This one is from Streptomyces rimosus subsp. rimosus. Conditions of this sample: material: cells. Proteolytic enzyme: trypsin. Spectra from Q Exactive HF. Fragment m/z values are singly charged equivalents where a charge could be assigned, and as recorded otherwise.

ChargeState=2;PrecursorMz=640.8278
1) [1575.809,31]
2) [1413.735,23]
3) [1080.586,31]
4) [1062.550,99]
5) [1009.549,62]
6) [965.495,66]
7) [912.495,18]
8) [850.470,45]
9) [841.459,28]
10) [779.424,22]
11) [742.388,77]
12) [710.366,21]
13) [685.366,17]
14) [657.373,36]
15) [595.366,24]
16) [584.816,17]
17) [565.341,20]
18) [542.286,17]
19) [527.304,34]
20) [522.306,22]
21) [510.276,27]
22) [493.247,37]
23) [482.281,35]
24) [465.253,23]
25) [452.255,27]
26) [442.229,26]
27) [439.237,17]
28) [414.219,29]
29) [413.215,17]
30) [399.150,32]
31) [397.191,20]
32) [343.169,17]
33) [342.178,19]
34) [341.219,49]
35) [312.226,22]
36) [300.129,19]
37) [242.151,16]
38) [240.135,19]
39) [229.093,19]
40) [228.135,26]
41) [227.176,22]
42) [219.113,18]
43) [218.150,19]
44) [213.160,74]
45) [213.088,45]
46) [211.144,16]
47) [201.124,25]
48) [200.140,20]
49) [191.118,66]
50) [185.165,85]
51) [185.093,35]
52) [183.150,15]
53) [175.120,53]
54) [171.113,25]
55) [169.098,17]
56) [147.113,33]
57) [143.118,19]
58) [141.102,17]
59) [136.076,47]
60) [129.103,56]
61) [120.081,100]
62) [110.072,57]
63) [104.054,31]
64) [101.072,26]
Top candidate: AFPDADVLYAAK (firm, 99%)
Modifications: none
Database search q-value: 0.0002
Species: Streptomyces rimosus
Order not fixed by the main ion series: A1-F2, D6-V7, Y9-A10
Annotated peaks:
120.081	imm. F
129.103	y1-H2O
136.076	imm. Y
147.113	y1
191.118	a2
200.140	y2-H2O
201.124	y2-NH3
218.150	y2
219.113	b2
399.150	internal-PDAD
452.255	y4
565.341	y5
779.424	y7
850.470	y8
965.495	y9
1062.550	y10